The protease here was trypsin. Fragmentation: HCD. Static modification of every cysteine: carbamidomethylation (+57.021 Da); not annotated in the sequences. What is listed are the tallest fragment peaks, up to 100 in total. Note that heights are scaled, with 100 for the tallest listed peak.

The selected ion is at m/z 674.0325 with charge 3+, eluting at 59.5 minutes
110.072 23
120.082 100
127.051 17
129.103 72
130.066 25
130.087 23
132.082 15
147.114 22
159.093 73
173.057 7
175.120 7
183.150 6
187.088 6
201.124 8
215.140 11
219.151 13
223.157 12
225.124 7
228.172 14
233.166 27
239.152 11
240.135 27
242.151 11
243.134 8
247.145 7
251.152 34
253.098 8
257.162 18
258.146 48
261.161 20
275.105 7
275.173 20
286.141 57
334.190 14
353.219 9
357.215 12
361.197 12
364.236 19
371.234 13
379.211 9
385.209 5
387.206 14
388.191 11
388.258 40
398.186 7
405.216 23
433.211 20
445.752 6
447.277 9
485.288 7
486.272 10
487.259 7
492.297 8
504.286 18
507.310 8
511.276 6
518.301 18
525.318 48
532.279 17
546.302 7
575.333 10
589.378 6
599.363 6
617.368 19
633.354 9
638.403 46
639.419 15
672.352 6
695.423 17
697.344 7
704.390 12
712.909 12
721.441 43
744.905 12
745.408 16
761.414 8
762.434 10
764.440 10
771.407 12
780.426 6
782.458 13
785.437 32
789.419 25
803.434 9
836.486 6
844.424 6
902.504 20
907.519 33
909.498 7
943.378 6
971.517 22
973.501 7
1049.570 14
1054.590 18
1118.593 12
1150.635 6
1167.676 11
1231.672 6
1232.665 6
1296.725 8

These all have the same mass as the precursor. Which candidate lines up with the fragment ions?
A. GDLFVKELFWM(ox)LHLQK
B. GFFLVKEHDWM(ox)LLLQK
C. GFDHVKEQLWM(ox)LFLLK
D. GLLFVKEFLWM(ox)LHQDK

A, GDLFVKELFWM(ox)LHLQK. Ion types: b and y; matched: 17 for A, 3 for B, 2 for C and 1 for D.

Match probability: 0.99
Interpreted peaks:
immonium H: 110.072
immonium F: 120.082
y1-H2O: 129.103
y1-NH3: 130.087
y1: 147.114
immonium W: 159.093
b2: 173.057
internal EL-CO: 215.140
internal FV-CO: 219.151
internal LH-CO: 223.157
internal EL-H2O: 225.124
internal VK: 228.172
internal LF-CO: 233.166
internal LQ: 242.151
internal EL: 243.134
internal FV: 247.145
internal LH: 251.152
y2-H2O: 257.162
a3: 258.146
internal LF: 261.161
y2: 275.173
b3: 286.141
internal VKE: 357.215
internal LHL: 364.236
y3-NH3: 371.234
internal HLQ: 379.211
y3: 388.258
internal M(ox)LH: 398.186
a4: 405.216
b4: 433.211
internal LHLQ: 492.297
a5: 504.286
y4-H2O: 507.310
internal M(ox)LHL: 511.276
internal KELF: 518.301
y4: 525.318
b5: 532.279
y5: 638.403
y10-NH3++: 672.352
y11-CH4SO++: 712.909
y6-CH4SO: 721.441
y11++: 744.905
y11++ isotope: 745.408
b7-H2O: 771.407
y6: 785.437
b7: 789.419
b8: 902.504
y7-CH4SO: 907.519
y7: 971.517
b9: 1049.570
y8-CH4SO: 1054.590
y8: 1118.593
y9-CH4SO: 1167.676
y9: 1231.672
y9 isotope: 1232.665
y10-CH4SO: 1296.725